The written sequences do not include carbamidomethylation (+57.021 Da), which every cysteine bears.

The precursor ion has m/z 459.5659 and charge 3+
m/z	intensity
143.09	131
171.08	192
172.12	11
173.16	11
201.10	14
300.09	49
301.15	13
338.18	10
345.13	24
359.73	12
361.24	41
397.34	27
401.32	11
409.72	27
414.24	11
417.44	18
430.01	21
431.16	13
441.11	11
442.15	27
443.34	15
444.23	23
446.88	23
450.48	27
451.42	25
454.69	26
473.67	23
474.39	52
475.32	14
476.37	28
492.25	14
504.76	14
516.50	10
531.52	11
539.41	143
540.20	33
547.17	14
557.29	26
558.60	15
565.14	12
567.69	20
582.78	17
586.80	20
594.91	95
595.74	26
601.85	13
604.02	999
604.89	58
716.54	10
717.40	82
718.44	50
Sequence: GIEMGHIFM(+15.99)LGR
Confidence: very strong
PTMs: oxidation on M9 | Theoretical neutral mass: 1375.6741 Da | Precursor mass error: +1.3 ppm | Cleavages seen: 4 of 11 | Species: Cutibacterium granulosum | Observed mass: 1375.676 Da | Stretches of unproven order: G1-I2, G5-M9, L10-R12
Peak annotations: y3+ (345.13) | y8++ (473.67) | y9++ (539.41) | y10++ (604.02) | b2+ (171.08) | b3+ (300.09) | y10-H2O++ (594.91) | a2+ (143.09)

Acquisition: Sample: Cutibacterium granulosum DSM 20700. The sample was digested using trypsin. Fragmentation: CID; instrument: Orbitrap Fusion Lumos. Fragment m/z values are accurate only to about 0.5.